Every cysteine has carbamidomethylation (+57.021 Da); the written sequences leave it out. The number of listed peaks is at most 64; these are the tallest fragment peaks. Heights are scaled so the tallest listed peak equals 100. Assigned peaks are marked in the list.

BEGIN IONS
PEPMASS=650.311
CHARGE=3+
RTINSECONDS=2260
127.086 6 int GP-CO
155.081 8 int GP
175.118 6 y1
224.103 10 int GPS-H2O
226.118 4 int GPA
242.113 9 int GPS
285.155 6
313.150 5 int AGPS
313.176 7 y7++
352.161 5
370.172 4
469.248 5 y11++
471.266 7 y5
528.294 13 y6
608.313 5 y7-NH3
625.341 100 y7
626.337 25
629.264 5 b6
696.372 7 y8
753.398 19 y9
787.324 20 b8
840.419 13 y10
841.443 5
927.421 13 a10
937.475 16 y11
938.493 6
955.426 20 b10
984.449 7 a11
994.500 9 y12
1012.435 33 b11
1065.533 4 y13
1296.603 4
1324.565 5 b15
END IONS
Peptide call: NGDRGETGPAGPSGAPGPAGAR (almost certain)
PTMs: none
Elemental formula: C78H125N29O30
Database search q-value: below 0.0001
From protein: Collagen alpha-1(III) chain (Col3a1, P13941)
Protein positions: 1060-1081
Taxon: Rattus norvegicus
Neutral mass: 1947.911 Da
Order not shown by the fragments: N1-E6, T7-G8, P18-A21

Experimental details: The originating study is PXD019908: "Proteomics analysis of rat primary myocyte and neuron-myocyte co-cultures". This one is from Rattus norvegicus. The study asks how sympathetic neurons affect cardiomyocyte network dynamics and conduction, using neonatal rat cardiomyocyte monocultures and sympathetic stellate neuron–cardiomyocyte co-cultures. Label-free proteomics compared co-cultures with myocyte monocultures. Only the co-culture runs are in this set. Enzyme used for proteolysis: trypsin. Analysis was carried out on Q Exactive.